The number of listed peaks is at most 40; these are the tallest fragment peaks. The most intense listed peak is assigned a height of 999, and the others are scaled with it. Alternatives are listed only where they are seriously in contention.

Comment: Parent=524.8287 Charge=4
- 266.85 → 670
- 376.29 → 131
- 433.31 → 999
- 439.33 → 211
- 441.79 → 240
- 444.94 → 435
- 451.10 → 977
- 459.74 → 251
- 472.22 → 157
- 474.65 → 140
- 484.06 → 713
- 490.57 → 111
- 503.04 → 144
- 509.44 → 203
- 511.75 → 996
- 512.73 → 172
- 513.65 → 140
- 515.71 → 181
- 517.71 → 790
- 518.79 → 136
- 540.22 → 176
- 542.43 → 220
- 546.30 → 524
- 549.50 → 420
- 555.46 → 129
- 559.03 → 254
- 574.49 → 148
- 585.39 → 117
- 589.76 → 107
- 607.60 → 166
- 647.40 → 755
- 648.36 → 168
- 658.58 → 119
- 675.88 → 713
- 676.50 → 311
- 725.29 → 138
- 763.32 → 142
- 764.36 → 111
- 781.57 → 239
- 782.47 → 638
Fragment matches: 376.29 (y1 +K[TMT6plex]), 433.31 (y2 +G), 546.30 (y3 +I), 647.40 (y4 +T), 540.22 (y8 2+), 589.76 (y9 2+ +V), 658.58 (y10 2+ +H), 472.22 (b2 +[TMT6plex]-IE), 585.39 (b3 +I), 781.57 (b5 +PV), 459.74 (b6 2+ +H), 509.44 (b7 2+ +V), 559.03 (b8 2+ +V), 607.60 (b9 2+ +P), 675.88 (b10 2+ +H), 451.10 (b10 3+), 484.06 (b11 3+ +V), 517.71 (b12 3+ +T), 648.36 (y4 M+1)
Shortlist: {"[TMT6plex]-IEIPVHVVPHVTIGK[TMT6plex]": "99%"}
Modifications: a TMT 6/10/11-plex tag on the N-terminus and a TMT 6/10/11-plex tag on K15
Chemical formula: C93[13C]8H168N22[15N]2O23
Calculated monoisotopic mass: 2095.2923 Da
Mass error: -3.2 ppm
Share of listed intensity explained: 56%
Bonds covered: 12 of 14
Species: Rattus norvegicus
Precursor neutral mass: 2095.286 Da

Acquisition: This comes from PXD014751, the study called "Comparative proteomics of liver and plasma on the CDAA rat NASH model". The origin of the sample is Rattus norvegicus. Proteins were digested with trypsin. Setup: Orbitrap Fusion Lumos, CID. Fragment masses are of low resolution, good to about 0.5 m/z.